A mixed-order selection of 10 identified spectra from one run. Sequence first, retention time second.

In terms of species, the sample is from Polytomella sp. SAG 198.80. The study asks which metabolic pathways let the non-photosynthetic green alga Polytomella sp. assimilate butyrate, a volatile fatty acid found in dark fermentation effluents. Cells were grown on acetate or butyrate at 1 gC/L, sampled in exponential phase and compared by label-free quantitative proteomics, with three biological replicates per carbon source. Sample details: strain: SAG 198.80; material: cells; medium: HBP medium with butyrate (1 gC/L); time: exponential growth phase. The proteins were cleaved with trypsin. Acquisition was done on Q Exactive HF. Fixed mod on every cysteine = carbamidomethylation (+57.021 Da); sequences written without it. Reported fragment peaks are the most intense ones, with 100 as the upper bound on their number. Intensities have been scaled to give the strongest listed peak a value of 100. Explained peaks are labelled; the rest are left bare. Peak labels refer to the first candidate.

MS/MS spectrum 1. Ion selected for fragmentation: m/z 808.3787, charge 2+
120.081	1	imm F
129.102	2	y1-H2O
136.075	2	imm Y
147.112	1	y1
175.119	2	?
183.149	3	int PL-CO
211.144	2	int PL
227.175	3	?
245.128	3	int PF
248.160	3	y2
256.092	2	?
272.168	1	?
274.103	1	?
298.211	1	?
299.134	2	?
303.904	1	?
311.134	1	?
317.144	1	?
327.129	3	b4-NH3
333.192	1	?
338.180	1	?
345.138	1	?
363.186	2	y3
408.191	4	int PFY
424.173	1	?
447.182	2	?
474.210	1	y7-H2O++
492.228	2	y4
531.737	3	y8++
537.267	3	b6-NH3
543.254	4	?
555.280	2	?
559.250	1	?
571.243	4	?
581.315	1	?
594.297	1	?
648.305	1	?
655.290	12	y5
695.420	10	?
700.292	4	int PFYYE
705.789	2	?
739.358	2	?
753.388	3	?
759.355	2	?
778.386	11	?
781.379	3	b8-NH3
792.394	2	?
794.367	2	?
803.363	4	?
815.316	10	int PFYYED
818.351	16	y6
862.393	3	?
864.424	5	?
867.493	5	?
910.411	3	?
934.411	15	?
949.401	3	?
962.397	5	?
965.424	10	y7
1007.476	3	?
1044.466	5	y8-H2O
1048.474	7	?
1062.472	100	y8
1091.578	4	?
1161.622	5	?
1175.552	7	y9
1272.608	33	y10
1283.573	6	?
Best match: ANGTPLPFYYEDTK 90%
Elution time: 35.4 minutes

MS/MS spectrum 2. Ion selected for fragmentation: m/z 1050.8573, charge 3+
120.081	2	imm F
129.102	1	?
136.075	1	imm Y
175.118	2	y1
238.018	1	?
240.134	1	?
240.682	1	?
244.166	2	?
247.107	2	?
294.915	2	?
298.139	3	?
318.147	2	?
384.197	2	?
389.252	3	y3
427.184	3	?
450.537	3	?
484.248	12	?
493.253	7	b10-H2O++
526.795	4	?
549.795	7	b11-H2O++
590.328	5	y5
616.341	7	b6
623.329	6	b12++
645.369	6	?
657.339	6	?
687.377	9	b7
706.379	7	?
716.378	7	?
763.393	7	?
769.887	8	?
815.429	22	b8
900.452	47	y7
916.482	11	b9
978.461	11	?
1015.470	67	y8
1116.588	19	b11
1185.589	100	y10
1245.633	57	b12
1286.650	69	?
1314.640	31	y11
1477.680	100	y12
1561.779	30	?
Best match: RTLSSAAQTSIELDSLYEGIDFYSNITR 99%
Elution time: 58.6 minutes

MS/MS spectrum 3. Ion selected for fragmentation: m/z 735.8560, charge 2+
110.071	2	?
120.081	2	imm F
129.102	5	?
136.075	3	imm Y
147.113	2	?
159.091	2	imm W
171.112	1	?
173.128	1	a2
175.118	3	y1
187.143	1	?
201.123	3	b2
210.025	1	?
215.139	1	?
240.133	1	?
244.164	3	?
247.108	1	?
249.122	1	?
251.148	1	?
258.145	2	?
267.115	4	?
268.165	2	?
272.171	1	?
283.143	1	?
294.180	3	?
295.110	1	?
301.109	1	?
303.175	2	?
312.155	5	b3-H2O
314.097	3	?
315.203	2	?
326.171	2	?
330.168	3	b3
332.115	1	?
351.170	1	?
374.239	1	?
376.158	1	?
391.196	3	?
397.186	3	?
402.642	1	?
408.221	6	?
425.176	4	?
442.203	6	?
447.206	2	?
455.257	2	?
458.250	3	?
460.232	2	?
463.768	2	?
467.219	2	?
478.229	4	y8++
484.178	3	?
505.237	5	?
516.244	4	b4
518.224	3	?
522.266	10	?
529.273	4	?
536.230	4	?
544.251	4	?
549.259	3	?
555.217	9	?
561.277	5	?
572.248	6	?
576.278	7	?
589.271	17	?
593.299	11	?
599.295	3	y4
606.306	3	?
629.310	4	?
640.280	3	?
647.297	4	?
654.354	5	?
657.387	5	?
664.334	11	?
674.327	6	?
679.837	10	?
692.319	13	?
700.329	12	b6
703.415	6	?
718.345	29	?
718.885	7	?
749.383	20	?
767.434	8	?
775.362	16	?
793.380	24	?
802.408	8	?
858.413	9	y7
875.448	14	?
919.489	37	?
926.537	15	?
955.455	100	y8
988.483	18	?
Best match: ISEWPSATFYNR 99%
Elution time: 33.1 minutes

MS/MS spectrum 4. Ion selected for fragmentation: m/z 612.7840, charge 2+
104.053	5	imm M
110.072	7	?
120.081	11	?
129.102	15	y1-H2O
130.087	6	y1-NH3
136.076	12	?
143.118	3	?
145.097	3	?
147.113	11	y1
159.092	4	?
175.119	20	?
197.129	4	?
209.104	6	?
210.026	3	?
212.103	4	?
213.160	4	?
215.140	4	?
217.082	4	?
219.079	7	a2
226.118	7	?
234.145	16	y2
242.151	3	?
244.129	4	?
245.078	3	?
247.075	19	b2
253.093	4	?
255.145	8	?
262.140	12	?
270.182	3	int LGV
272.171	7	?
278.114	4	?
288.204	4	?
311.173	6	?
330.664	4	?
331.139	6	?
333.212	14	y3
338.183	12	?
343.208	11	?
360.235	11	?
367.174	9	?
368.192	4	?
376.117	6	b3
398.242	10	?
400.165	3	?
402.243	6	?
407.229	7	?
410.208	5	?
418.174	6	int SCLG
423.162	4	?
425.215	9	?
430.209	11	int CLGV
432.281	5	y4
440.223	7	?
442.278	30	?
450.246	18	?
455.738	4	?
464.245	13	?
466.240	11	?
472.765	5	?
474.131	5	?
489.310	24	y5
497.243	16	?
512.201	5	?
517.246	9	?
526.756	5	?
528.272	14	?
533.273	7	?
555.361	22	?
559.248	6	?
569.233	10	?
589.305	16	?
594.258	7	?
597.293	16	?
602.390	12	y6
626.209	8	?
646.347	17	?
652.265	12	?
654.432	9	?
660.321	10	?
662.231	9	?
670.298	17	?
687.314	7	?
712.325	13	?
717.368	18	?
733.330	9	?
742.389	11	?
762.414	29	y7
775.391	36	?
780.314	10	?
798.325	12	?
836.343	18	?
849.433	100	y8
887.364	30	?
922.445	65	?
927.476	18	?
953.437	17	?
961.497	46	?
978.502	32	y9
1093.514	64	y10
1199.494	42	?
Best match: MDESCLGVVSK 99%
Elution time: 16.6 minutes

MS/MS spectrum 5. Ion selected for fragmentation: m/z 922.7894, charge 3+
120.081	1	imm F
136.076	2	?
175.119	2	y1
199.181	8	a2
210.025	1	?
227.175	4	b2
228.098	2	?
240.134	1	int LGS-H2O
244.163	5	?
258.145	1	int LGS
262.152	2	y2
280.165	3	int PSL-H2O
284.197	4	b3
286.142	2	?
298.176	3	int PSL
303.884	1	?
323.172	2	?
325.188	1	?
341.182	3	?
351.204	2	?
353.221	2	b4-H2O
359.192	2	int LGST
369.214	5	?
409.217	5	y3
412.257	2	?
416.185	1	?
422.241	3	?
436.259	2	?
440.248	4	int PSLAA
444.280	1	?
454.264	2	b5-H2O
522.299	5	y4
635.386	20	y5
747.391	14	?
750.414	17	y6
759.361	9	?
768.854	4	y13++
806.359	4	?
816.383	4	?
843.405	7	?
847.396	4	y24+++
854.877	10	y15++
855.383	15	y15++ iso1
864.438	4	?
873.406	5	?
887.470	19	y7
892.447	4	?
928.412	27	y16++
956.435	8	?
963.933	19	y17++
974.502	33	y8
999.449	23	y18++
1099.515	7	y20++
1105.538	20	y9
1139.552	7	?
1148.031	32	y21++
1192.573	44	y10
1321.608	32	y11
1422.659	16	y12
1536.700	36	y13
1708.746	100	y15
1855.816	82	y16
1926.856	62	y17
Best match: LLGSTPSLAAFGDNTESMSHDLLFSR 99%
Elution time: 52.1 minutes

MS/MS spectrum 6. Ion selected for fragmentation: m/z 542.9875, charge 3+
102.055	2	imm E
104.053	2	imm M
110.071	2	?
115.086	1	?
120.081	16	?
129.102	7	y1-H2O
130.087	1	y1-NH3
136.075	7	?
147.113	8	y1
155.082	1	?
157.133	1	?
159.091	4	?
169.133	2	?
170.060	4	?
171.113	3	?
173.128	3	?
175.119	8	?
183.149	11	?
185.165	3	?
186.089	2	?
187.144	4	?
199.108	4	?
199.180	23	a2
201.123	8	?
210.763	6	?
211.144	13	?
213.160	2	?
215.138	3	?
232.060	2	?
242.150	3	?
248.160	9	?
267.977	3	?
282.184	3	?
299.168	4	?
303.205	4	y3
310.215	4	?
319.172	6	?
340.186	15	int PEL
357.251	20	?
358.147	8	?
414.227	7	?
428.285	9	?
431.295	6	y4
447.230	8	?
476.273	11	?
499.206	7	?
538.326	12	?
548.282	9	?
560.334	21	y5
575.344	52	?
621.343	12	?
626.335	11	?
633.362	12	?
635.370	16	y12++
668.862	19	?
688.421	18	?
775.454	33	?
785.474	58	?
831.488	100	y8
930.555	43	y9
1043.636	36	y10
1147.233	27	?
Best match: LLMPELVASIEKGVK 99%
Elution time: 51.3 minutes

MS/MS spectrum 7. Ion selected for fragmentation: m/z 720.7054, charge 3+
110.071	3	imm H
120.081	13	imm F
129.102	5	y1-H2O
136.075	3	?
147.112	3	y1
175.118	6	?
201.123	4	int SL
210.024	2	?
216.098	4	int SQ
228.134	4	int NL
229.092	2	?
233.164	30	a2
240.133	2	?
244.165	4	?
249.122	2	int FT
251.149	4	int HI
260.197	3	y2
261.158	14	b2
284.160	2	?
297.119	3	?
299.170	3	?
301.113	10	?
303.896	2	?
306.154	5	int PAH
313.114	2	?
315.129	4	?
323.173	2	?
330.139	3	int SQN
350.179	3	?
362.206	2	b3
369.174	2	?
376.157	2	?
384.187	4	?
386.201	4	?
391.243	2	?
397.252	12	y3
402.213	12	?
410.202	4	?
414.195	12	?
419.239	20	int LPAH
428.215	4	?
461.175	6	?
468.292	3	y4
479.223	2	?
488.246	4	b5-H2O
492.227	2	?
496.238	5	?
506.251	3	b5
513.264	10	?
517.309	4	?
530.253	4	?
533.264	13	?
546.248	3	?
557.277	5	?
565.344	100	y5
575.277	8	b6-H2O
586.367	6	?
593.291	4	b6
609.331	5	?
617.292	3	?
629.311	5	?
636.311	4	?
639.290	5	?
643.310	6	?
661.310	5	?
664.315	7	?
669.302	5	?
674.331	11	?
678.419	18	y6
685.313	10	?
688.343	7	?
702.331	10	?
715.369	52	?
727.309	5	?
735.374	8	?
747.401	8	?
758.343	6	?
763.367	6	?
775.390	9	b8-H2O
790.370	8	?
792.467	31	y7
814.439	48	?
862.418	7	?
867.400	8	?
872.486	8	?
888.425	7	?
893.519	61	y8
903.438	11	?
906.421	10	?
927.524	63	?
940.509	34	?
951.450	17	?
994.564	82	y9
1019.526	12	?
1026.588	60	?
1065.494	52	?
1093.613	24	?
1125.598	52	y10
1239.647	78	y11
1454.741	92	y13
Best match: IFTGSSLSQNMTTNLPAHIK 99%
Elution time: 31.7 minutes

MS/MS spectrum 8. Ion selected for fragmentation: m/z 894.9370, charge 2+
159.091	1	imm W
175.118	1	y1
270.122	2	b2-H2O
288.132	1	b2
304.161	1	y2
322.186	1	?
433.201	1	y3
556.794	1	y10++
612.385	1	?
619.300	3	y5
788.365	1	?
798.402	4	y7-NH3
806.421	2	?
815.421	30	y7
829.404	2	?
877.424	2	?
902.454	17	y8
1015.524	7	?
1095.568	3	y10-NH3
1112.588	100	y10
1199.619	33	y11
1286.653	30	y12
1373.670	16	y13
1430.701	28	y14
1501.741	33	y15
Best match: WTAGSSSPLSPVSVEER 99%
Elution time: 28.2 minutes

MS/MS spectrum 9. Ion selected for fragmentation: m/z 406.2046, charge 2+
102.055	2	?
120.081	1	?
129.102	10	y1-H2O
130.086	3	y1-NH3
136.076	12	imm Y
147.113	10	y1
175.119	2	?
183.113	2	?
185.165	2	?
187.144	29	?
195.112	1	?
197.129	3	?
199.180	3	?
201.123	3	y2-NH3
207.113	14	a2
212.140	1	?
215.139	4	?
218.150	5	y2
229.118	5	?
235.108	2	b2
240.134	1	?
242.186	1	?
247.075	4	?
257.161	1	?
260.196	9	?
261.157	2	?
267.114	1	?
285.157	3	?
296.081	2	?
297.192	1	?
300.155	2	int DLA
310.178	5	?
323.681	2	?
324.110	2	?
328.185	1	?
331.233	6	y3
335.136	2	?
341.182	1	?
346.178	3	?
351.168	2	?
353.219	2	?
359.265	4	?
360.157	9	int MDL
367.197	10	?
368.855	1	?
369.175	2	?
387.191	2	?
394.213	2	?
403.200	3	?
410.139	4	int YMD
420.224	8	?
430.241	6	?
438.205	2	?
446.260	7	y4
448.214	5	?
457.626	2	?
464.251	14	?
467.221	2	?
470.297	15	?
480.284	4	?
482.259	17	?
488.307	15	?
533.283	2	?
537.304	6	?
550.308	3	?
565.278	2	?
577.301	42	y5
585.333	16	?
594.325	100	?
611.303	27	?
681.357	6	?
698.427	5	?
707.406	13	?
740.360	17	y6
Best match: AYMDLAK 99%
Likely co-fragmented peptide: TLGGLGYK, charge 2, m/z 404.73; its peaks: b2 215.14, y2 310.18, y3 367.20, y4 480.28, y5 537.30, y6 594.33, y7 707.41
Elution time: 15.8 minutes

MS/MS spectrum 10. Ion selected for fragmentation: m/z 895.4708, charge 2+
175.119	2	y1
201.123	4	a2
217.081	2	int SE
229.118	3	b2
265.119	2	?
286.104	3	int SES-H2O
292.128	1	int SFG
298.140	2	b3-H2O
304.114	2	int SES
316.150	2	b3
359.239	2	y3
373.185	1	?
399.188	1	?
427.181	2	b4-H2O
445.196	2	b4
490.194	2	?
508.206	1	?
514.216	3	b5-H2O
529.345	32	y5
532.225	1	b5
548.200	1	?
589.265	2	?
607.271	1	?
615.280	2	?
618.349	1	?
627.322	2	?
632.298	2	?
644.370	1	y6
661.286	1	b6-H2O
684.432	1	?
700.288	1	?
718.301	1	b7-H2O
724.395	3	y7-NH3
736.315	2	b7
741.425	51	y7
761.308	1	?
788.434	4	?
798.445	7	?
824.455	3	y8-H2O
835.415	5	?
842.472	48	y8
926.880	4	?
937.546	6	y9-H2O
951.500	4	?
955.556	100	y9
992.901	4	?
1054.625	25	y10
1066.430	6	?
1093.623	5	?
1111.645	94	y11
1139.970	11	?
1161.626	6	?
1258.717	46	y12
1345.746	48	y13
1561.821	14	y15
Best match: DISESFGVLTPDGIALR 99%
Elution time: 51.7 minutes